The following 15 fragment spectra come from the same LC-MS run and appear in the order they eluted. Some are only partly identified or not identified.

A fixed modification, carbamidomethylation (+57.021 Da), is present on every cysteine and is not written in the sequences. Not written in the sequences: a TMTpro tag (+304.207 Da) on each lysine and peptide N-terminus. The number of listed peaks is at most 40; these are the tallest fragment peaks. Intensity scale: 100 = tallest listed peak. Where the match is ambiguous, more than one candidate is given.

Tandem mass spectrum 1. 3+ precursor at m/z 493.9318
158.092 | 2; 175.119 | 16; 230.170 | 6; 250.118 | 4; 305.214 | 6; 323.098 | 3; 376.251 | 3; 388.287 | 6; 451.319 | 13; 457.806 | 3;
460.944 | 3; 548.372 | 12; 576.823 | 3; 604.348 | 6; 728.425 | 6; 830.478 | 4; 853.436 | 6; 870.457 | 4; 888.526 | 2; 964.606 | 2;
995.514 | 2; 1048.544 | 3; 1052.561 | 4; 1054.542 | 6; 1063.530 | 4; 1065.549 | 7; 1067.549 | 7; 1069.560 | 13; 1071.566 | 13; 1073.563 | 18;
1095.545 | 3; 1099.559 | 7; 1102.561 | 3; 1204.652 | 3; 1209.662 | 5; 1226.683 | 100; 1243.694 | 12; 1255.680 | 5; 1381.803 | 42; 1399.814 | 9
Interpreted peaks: [(158.092, "y1-NH3"), (175.119, "y1"), (305.214, "cleaved tag"), (376.251, "b1"), (604.348, "b6-H3PO4++"), (964.606, "b4-H3PO4")]
Call: ASKS(ph)QDR
Confidence: tentative, 55%
Lower-ranked matches: AS(ph)KSQDR, doubtful, 35%

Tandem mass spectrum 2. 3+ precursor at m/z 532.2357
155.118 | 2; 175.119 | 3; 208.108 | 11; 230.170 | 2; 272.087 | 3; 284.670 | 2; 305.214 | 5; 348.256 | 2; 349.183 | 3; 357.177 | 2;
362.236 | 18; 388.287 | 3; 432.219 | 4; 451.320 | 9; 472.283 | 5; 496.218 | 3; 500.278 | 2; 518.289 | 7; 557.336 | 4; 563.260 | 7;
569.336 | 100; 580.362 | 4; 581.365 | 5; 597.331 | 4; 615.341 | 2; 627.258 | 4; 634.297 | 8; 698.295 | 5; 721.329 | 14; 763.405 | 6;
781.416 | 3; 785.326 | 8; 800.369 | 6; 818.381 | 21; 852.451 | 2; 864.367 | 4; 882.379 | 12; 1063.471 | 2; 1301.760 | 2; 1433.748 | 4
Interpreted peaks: [(175.119, "y1"), (305.214, "cleaved tag"), (349.183, "y3"), (362.236, "b1"), (432.219, "y4-CH4SO"), (496.218, "y4"), (518.289, "b3-H3PO4"), (563.260, "y5-CH4SO"), (615.341, "b4-H3PO4"), (627.258, "y5"), (634.297, "y6-CH4SO"), (698.295, "y6"), (721.329, "y7-CH4SO"), (785.326, "y7"), (818.381, "y8-CH4SO"), (864.367, "y8-H2O"), (882.379, "y8")]
Call: GSS(ph)PPSAMM(ox)SSR
Confidence: fairly confident, 85%
Lower-ranked matches: GS(ph)SPPSAMM(ox)SSR, doubtful, 10%

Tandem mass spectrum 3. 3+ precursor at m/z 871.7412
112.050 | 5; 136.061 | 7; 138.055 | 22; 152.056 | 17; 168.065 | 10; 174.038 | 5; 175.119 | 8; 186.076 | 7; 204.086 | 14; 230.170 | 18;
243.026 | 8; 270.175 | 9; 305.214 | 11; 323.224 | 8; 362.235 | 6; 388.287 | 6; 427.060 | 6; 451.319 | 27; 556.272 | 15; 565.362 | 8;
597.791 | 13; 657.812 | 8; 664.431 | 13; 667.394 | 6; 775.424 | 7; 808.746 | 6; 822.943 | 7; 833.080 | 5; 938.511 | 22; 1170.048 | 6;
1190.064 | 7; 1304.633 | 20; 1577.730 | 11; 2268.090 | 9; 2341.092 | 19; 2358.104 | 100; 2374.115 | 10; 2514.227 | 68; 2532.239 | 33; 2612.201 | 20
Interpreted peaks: [(305.214, "cleaved tag"), (362.235, "b1"), (451.319, "y1"), (597.791, "y9-NH3++"), (667.394, "y3"), (775.424, "b6"), (938.511, "y6"), (1304.633, "b11-H3PO4"), (1577.730, "b14-H3PO4")]
Call: GAGGVES(ph)GRCSGSEPSSSEK
Confidence: doubtful, 30%
Lower-ranked matches: GAGGVESGRCS(ph)GSEPSSSEK, doubtful, 30%; GAGGVESGRCSGS(ph)EPSSSEK, doubtful, 25%

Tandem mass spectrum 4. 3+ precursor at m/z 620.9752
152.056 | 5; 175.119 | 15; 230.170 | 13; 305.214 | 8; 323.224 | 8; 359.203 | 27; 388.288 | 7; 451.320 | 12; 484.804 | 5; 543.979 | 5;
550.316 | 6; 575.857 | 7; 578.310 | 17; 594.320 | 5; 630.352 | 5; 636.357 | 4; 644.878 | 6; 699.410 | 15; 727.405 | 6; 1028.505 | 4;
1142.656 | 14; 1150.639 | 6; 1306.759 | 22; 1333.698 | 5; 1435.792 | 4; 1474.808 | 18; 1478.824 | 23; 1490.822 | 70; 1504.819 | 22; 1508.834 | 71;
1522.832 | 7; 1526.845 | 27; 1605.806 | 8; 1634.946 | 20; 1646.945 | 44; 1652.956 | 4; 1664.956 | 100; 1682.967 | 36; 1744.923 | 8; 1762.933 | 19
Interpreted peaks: [(175.119, "y1"), (305.214, "cleaved tag"), (359.203, "y3"), (484.804, "b4++"), (575.857, "b6-H3PO4++")]
Call: KSGSIS(ph)SS(ph)PSR
Confidence: tentative, 60%
Lower-ranked matches: KSGSIS(ph)S(ph)SPSR, doubtful, 15%; KSGSISS(ph)S(ph)PSR, doubtful, 10%

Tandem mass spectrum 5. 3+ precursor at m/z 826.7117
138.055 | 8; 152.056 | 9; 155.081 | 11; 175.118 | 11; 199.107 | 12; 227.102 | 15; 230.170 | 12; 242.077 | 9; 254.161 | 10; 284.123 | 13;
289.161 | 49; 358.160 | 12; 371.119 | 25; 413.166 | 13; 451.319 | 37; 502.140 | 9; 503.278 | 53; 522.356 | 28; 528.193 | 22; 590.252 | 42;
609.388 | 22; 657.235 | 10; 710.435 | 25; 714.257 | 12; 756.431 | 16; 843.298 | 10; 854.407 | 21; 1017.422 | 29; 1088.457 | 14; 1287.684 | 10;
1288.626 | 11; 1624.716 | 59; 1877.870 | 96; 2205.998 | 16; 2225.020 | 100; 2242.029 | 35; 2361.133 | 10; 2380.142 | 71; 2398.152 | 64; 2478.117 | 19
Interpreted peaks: [(175.118, "y1"), (289.161, "y3"), (503.278, "b2-H3PO4"), (590.252, "y6"), (756.431, "b4-H3PO4"), (854.407, "b4"), (1017.422, "y11"), (1088.457, "y12"), (1624.716, "y18"), (1877.870, "y20"), (2478.117, "precursor")]
Call: ES(ph)PRPPAAAEAPAGSDGEDGGR
Confidence: fairly confident, 90%
Lower-ranked matches: none

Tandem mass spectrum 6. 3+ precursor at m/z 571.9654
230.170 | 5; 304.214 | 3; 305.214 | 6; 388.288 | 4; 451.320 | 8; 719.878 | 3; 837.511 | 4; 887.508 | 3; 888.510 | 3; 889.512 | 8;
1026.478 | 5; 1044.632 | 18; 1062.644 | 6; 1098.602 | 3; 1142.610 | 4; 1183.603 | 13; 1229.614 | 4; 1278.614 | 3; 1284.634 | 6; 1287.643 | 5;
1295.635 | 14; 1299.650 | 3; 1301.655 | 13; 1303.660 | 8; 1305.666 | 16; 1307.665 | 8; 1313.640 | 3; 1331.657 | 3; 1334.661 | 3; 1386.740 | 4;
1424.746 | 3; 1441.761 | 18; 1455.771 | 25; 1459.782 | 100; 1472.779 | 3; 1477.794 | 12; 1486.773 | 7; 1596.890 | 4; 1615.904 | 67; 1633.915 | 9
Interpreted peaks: [(304.214, "y2++"), (305.214, "cleaved tag"), (451.320, "y1"), (837.511, "y4"), (1334.661, "y8-H2O")]
Call: GFSNS(ph)TERK
Confidence: tentative, 45%
Lower-ranked matches: GFS(ph)NSTERK, tentative, 40%

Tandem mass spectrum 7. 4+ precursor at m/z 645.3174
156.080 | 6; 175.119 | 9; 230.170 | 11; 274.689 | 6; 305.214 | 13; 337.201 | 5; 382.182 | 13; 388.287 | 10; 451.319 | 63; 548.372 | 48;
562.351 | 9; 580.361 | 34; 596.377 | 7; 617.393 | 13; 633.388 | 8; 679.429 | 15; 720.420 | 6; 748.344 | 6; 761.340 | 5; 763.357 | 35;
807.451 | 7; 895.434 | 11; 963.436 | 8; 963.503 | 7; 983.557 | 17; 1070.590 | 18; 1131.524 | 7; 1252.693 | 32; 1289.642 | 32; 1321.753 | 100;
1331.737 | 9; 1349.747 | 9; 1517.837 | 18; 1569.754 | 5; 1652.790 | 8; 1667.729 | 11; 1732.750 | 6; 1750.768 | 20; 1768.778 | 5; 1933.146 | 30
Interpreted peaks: [(305.214, "cleaved tag"), (451.319, "y1"), (562.351, "y2-H2O"), (580.361, "y2"), (679.429, "y3"), (748.344, "b10++"), (895.434, "b5-H2O"), (1569.754, "b12-H3PO4"), (1667.729, "b12"), (1750.768, "b13-H2O"), (1768.778, "b13")]
Call: SRS(ph)PTPQNQDGDTMVEK
Confidence: tentative, 50%
Lower-ranked matches: SRSPT(ph)PQNQDGDTMVEK, doubtful, 35%; S(ph)RSPTPQNQDGDTMVEK, doubtful, 5%

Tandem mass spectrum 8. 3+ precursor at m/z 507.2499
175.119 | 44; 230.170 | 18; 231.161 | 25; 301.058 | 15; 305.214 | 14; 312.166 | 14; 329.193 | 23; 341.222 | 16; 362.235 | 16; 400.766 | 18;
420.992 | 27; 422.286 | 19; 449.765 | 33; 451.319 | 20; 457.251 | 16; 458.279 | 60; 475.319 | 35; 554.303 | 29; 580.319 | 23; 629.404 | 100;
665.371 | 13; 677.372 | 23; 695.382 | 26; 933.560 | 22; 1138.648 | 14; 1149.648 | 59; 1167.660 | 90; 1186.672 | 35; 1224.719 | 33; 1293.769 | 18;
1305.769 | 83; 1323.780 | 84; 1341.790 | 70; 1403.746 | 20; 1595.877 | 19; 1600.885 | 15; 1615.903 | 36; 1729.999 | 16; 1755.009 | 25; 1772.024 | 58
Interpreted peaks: [(175.119, "y1"), (231.161, "b1++"), (305.214, "cleaved tag"), (312.166, "y3-NH3"), (329.193, "y3"), (629.404, "b3-H3PO4"), (695.382, "y7-H3PO4")]
Call: RVS(ph)PSS(ph)LPGR
Confidence: tentative, 50%
Lower-ranked matches: RVS(ph)PS(ph)SLPGR, tentative, 40%

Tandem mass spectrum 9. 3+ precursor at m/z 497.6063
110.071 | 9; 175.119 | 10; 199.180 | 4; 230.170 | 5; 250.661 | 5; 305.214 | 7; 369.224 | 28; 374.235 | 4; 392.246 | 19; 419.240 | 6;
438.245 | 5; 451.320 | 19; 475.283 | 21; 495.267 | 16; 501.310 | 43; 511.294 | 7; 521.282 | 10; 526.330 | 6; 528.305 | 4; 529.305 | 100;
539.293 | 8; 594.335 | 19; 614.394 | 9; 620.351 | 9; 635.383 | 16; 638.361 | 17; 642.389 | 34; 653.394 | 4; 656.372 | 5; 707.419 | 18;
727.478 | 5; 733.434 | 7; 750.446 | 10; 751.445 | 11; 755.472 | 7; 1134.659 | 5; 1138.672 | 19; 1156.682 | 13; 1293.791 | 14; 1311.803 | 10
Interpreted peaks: [(110.071, "imm. H"), (175.119, "y1"), (305.214, "cleaved tag"), (369.224, "y3"), (392.246, "b1"), (438.245, "y4-H3PO4"), (501.310, "a2"), (511.294, "b2-H2O"), (529.305, "b2"), (539.293, "y5-H3PO4"), (614.394, "a3"), (638.361, "y6-H3PO4"), (642.389, "b3"), (727.478, "a4"), (751.445, "y7-H3PO4"), (755.472, "b4")]
Call: SHLIVTS(ph)PPR
Confidence: confident, 98%
Lower-ranked matches: none

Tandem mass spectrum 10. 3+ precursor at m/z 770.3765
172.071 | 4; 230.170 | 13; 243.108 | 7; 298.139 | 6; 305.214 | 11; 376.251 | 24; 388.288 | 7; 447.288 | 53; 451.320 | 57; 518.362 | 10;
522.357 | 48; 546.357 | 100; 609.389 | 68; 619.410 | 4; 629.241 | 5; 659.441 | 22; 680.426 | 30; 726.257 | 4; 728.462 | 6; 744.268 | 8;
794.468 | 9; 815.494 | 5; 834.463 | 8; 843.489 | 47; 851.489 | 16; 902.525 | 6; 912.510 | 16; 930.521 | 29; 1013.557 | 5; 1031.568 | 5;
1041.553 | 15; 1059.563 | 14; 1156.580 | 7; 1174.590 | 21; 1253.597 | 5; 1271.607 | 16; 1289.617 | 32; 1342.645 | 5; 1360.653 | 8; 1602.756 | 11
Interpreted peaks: [(172.071, "int(GN)"), (243.108, "int(AGN)"), (305.214, "cleaved tag"), (376.251, "b1"), (447.288, "b2"), (451.320, "y1"), (518.362, "a3"), (522.357, "y2"), (546.357, "b3"), (609.389, "y3"), (659.441, "b4"), (680.426, "y4"), (728.462, "b5-H3PO4"), (794.468, "y5"), (834.463, "y6-NH3"), (843.489, "b6-H3PO4"), (851.489, "y6"), (930.521, "b7-H3PO4"), (1059.563, "b8-H3PO4"), (1174.590, "b9-H3PO4"), (1289.617, "b10-H3PO4"), (1360.653, "b11-H3PO4"), (1602.756, "b14-H3PO4")]
Call: AAVLS(ph)DSEDDAGNASAK
Confidence: fairly confident, 90%
Lower-ranked matches: AAVLSDS(ph)EDDAGNASAK, doubtful, 10%

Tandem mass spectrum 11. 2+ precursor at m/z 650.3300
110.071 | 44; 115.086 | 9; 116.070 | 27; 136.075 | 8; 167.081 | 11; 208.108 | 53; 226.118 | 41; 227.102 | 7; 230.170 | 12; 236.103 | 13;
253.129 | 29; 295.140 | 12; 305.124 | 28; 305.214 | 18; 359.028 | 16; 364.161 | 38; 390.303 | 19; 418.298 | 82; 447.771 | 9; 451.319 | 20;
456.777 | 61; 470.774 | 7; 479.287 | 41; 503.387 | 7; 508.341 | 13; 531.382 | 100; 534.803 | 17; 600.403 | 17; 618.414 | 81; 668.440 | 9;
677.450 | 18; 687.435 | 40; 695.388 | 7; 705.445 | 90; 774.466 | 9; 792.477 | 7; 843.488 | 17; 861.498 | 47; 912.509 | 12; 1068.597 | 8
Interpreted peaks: [(116.070, "y1"), (226.118, "y2-H2O"), (227.102, "y2-NH3"), (305.214, "cleaved tag"), (390.303, "a1"), (418.298, "b1"), (503.387, "a2"), (531.382, "b2"), (600.403, "b3-H2O"), (618.414, "b3"), (677.450, "a4"), (687.435, "b4-H2O"), (705.445, "b4"), (774.466, "b5-H2O"), (792.477, "b5"), (861.498, "b6-H3PO4")]
Call: LLSSSS(ph)PQP
Confidence: confident, 99%
Lower-ranked matches: none

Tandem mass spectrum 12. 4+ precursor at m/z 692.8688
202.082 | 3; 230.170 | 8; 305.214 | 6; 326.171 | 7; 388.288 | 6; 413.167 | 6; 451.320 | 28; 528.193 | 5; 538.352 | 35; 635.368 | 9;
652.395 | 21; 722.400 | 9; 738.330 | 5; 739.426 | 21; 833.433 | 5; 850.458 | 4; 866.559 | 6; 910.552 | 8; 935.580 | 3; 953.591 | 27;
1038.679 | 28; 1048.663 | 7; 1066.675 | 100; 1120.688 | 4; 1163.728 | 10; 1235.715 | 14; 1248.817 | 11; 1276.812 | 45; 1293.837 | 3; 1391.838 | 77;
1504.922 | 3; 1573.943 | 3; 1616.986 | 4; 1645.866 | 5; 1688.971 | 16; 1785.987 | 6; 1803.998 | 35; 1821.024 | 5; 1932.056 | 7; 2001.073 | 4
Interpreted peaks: [(202.082, "int(SN)"), (305.214, "cleaved tag"), (326.171, "int(PLD)"), (451.320, "y1"), (538.352, "y2"), (635.368, "y3-NH3"), (652.395, "y3"), (722.400, "y4-NH3"), (739.426, "y4"), (850.458, "y5-NH3"), (866.559, "b2"), (935.580, "b3-H2O"), (953.591, "b3"), (1038.679, "a4"), (1048.663, "b4-H2O"), (1066.675, "b4"), (1163.728, "b5"), (1248.817, "a6"), (1276.812, "b6"), (1391.838, "b7"), (1504.922, "b8"), (1573.943, "b9-H3PO4"), (1688.971, "b10-H3PO4"), (1803.998, "b11-H3PO4"), (1932.056, "b12-H3PO4")]
Call: KESLPLDLS(ph)DDQSNSK
Confidence: confident, 99%
Lower-ranked matches: none

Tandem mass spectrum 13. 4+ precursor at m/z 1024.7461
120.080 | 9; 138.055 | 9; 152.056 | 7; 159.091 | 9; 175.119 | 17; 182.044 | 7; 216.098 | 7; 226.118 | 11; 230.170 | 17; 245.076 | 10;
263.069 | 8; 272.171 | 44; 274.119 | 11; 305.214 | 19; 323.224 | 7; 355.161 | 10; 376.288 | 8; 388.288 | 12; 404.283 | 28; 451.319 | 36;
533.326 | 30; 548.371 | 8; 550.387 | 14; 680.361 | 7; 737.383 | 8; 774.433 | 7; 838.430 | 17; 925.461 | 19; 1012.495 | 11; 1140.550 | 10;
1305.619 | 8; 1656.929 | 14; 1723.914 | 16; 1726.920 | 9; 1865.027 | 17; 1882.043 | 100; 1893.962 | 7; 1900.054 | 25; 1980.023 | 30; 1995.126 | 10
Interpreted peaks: [(159.091, "imm. W"), (175.119, "y1"), (216.098, "int(SQ)"), (226.118, "int(PQ)"), (263.069, "int(DM(ox))"), (272.171, "y2"), (274.119, "int(SW)"), (305.214, "cleaved tag"), (355.161, "int(PQE)"), (376.288, "a1"), (404.283, "b1"), (533.326, "b2"), (680.361, "b3"), (737.383, "b4"), (774.433, "b5-CH4SO"), (838.430, "b5"), (925.461, "b6"), (1012.495, "b7"), (1140.550, "b8"), (1305.619, "b10-CH4SO"), (1656.929, "y12-H3PO4"), (1882.043, "y14-H3PO4"), (1980.023, "y14"), (1995.126, "y15-H3PO4")]
Call: VEM(ox)GTSSQNDVDM(ox)SWIPQETLNQINKAS(ph)PR
Confidence: fairly confident, 85%
Lower-ranked matches: VEM(ox)GTSSQNDVDM(ox)SWIPQET(ph)LNQINKASPR, doubtful, 5%

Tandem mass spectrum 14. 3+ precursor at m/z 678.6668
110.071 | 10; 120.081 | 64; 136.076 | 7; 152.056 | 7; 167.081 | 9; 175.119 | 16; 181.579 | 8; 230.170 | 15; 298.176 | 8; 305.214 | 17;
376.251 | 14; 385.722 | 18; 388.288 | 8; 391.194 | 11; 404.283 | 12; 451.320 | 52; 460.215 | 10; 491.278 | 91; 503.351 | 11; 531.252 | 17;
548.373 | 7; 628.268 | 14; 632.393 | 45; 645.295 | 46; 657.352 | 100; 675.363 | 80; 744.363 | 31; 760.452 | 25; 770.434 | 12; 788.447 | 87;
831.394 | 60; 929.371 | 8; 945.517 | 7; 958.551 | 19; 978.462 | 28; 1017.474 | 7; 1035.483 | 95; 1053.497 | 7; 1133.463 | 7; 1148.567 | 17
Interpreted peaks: [(120.081, "imm. F"), (175.119, "y1"), (298.176, "int(PSL)"), (305.214, "cleaved tag"), (376.251, "b1"), (391.194, "y3"), (460.215, "y4-H3PO4"), (491.278, "b2"), (531.252, "y5-H3PO4"), (645.295, "y6-H3PO4"), (657.352, "b4-H2O"), (675.363, "b4"), (744.363, "y7-H3PO4"), (760.452, "a5"), (770.434, "b5-H2O"), (788.447, "b5"), (831.394, "y8-H3PO4"), (929.371, "y8"), (958.551, "b7"), (978.462, "y9-H3PO4"), (1035.483, "y10-H3PO4"), (1133.463, "y10"), (1148.567, "y11-H3PO4")]
Call: ADPSLLGFSVNAS(ph)SER
Confidence: fairly confident, 85%
Lower-ranked matches: ADPSLLGFSVNASS(ph)ER, doubtful, 10%

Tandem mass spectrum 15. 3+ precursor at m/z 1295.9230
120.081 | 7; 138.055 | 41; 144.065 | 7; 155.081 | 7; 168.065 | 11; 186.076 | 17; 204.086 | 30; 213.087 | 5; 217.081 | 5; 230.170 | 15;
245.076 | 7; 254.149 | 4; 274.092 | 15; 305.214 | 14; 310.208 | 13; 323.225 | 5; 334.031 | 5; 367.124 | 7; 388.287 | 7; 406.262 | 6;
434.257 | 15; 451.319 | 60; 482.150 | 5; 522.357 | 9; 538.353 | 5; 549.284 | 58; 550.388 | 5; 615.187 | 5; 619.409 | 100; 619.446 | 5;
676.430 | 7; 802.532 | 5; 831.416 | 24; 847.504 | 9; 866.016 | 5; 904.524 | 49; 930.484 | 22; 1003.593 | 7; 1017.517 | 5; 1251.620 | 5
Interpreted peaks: [(120.081, "imm. F"), (155.081, "int(PG)"), (213.087, "int(DP)"), (217.081, "int(ES)"), (245.076, "int(ED)"), (254.149, "int(VGP)"), (305.214, "cleaved tag"), (310.208, "y3++"), (406.262, "a1"), (434.257, "b1"), (451.319, "y1"), (522.357, "y2"), (549.284, "b2"), (619.409, "y3"), (831.416, "b5"), (847.504, "y5"), (904.524, "y6"), (930.484, "b6"), (1003.593, "y7"), (1017.517, "b7"), (1251.620, "b9")]
Call: EDPGQVSSFFNS(ph)EEAESGEDEDIVGPMPAK
Confidence: tentative, 40%
Lower-ranked matches: EDPGQVSSFFNSEEAES(ph)GEDEDIVGPMPAK, doubtful, 35%; EDPGQVSS(ph)FFNSEEAESGEDEDIVGPMPAK, doubtful, 15%

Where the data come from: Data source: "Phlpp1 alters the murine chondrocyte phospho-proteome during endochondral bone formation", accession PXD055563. This sample is of Mus musculus origin. Sample details: material: chondrocytes; extract: phosphopeptide enriched (Fe-NTA); fraction: 12. Digestion protease: trypsin. Acquisition instrument: Orbitrap Fusion Lumos.